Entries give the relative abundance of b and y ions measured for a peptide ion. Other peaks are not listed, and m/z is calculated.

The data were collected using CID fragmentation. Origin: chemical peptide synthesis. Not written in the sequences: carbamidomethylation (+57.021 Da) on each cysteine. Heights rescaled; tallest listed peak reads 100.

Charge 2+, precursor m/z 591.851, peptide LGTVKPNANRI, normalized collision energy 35
* 272.160 -> 6.0 b3
* 298.692 -> 2.0 b6^2
* 371.229 -> 6.0 b4
* 402.246 -> 1.0 y3
* 406.741 -> 10.0 y7^2
* 456.275 -> 4.0 y8^2
* 473.283 -> 1.0 y4
* 499.324 -> 4.0 b5
* 506.799 -> 7.0 y9^2
* 526.304 -> 13.0 b10^2
* 535.309 -> 41.0 y10^2
* 684.379 -> 100.0 y6
* 812.474 -> 18.0 y7
* 911.542 -> 2.0 y8

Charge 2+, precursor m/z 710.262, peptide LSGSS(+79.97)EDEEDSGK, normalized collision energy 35
* 201.123 -> 4.0 b2
* 204.134 -> 3.0 y2
* 258.145 -> 8.0 b3
* 291.166 -> 52.0 y3
* 345.177 -> 10.0 b4
* 390.156 -> 1.0 y7^2
* 406.193 -> 46.0 y4
* 512.175 -> 2.0 b5
* 535.236 -> 50.0 y5
* 581.693 -> 8.0 y10^2
* 610.204 -> 84.0 y11^2
* 641.218 -> 11.0 b6
* 653.720 -> 100.0 y12^2
* 664.278 -> 52.0 y6
* 756.245 -> 21.0 b7
* 779.305 -> 77.0 y7
* 885.287 -> 8.0 b8
* 908.348 -> 41.0 y8
* 1014.330 -> 19.0 b9
* 1075.346 -> 33.0 y9
* 1129.357 -> 29.0 b10
* 1162.378 -> 15.0 y10
* 1216.389 -> 6.0 b11
* 1219.400 -> 52.0 y11
* 1273.410 -> 6.0 b12
* 1306.432 -> 9.0 y12

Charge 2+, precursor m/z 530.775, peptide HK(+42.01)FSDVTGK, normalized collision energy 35
* 204.134 -> 9.0 y2
* 305.182 -> 12.0 y3
* 308.172 -> 56.0 b2
* 404.250 -> 44.0 y4
* 429.211 -> 1.0 b7^2
* 455.240 -> 4.0 b3
* 457.722 -> 1.0 b8^2
* 462.245 -> 10.0 y8^2
* 519.277 -> 2.0 y5
* 606.309 -> 15.0 y6
* 657.299 -> 46.0 b5
* 753.378 -> 100.0 y7
* 756.367 -> 18.0 b6
* 857.415 -> 15.0 b7
* 914.437 -> 10.0 b8
* 923.483 -> 38.0 y8

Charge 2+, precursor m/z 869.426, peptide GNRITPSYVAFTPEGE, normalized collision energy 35
* 328.173 -> 5.0 b3
* 431.177 -> 70.0 y4
* 441.257 -> 3.0 b4
* 532.225 -> 55.0 y5
* 542.305 -> 25.0 b5
* 603.817 -> 2.0 b11^2
* 654.341 -> 7.0 b12^2
* 679.293 -> 12.0 y6
* 702.867 -> 2.0 b13^2
* 726.389 -> 3.0 b7
* 750.330 -> 26.0 y7
* 767.388 -> 8.0 b14^2
* 795.899 -> 10.0 b15^2
* 849.399 -> 11.0 y8
* 889.453 -> 14.0 b8
* 988.521 -> 54.0 b9
* 1012.462 -> 2.0 y9
* 1059.558 -> 30.0 b10
* 1196.547 -> 32.0 y11
* 1206.627 -> 84.0 b11
* 1297.595 -> 5.0 y12
* 1307.674 -> 100.0 b12

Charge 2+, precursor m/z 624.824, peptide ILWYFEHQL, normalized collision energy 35
* 227.175 -> 23.0 b2
* 260.160 -> 2.0 y2
* 397.219 -> 13.0 y3
* 413.255 -> 19.0 b3
* 495.248 -> 2.0 b7^2
* 511.740 -> 68.0 y7^2
* 526.262 -> 16.0 y4
* 559.277 -> 14.0 b8^2
* 568.282 -> 5.0 y8^2
* 576.318 -> 13.0 b4
* 673.330 -> 44.0 y5
* 723.386 -> 9.0 b5
* 836.394 -> 53.0 y6
* 852.429 -> 8.0 b6
* 989.488 -> 4.0 b7
* 1022.473 -> 100.0 y7
* 1117.547 -> 4.0 b8
* 1135.557 -> 4.0 y8

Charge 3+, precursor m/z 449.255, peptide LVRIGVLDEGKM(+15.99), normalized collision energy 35
* 166.053 -> 3.0 y1
* 185.134 -> 7.0 b3^2
* 213.160 -> 5.0 b2
* 240.610 -> 1.0 y4^2
* 270.187 -> 3.0 b5^2
* 294.148 -> 1.0 y2
* 298.123 -> 27.0 y5^2
* 319.721 -> 20.0 b6^2
* 351.170 -> 33.0 y3
* 354.665 -> 45.0 y6^2
* 369.261 -> 6.0 b3
* 376.263 -> 49.0 b7^2
* 404.199 -> 2.0 y7^2
* 432.710 -> 1.0 y8^2
* 433.777 -> 27.0 b8^2
* 480.212 -> 31.0 y4
* 482.345 -> 5.0 b4
* 489.252 -> 3.0 y9^2
* 498.298 -> 19.0 b9^2
* 526.809 -> 2.0 b10^2
* 539.366 -> 9.0 b5
* 567.303 -> 32.0 y10^2
* 590.856 -> 7.0 b11^2
* 595.239 -> 100.0 y5
* 616.837 -> 5.0 y11^2
* 638.435 -> 73.0 b6
* 708.323 -> 16.0 y6
* 751.519 -> 19.0 b7
* 866.546 -> 3.0 b8

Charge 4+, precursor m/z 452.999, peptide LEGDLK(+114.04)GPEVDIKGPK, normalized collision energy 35
* 215.145 -> 12.0 y4^2
* 243.134 -> 15.0 b2
* 244.166 -> 2.0 y2
* 271.687 -> 34.0 y5^2
* 300.155 -> 4.0 b3
* 301.187 -> 6.0 y3
* 328.190 -> 5.0 y9^3
* 329.200 -> 2.0 y6^2
* 347.198 -> 5.0 y10^3
* 378.734 -> 8.0 y7^2
* 385.706 -> 8.0 b6^2
* 414.217 -> 3.0 b7^2
* 415.182 -> 11.0 b4
* 427.910 -> 16.0 y11^3
* 429.282 -> 5.0 y4
* 443.256 -> 4.0 y8^2
* 465.605 -> 28.0 y12^3
* 491.782 -> 26.0 y9^2
* 503.947 -> 5.0 y13^3
* 520.293 -> 68.0 y10^2
* 522.954 -> 100.0 y14^3
* 527.264 -> 3.0 b9^2
* 528.266 -> 12.0 b5
* 542.366 -> 3.0 y5
* 565.969 -> 18.0 y15^3
* 576.798 -> 1.0 b10^2
* 634.312 -> 22.0 b11^2
* 641.362 -> 5.0 y11^2
* 657.393 -> 4.0 y6
* 697.904 -> 1.0 y12^2
* 756.461 -> 2.0 y7
* 770.404 -> 3.0 b6
* 827.426 -> 1.0 b7

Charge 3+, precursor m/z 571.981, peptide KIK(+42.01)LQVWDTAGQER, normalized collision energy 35
* 175.119 -> 2.0 y1
* 242.186 -> 2.0 b2
* 280.643 -> 2.0 y5^2
* 304.162 -> 5.0 y2
* 327.221 -> 6.0 b5^2
* 331.167 -> 7.0 y6^2
* 376.755 -> 11.0 b6^2
* 388.680 -> 4.0 y7^2
* 412.292 -> 7.0 b3
* 432.220 -> 7.0 y3
* 469.795 -> 34.0 b7^2
* 481.720 -> 14.0 y8^2
* 489.242 -> 100.0 y4
* 525.376 -> 14.0 b4
* 527.308 -> 21.0 b8^2
* 531.254 -> 3.0 y9^2
* 560.279 -> 36.0 y5
* 577.832 -> 5.0 b9^2
* 595.283 -> 5.0 y10^2
* 613.351 -> 87.0 b10^2
* 641.861 -> 10.0 b11^2
* 651.826 -> 5.0 y11^2
* 653.434 -> 20.0 b5
* 661.326 -> 15.0 y6
* 705.891 -> 10.0 b12^2
* 736.878 -> 1.0 y12^2
* 752.503 -> 38.0 b6
* 770.412 -> 5.0 b13^2
* 776.353 -> 23.0 y7
* 793.420 -> 1.0 y13^2
* 938.582 -> 8.0 b7
* 962.433 -> 6.0 y8
* 1053.609 -> 4.0 b8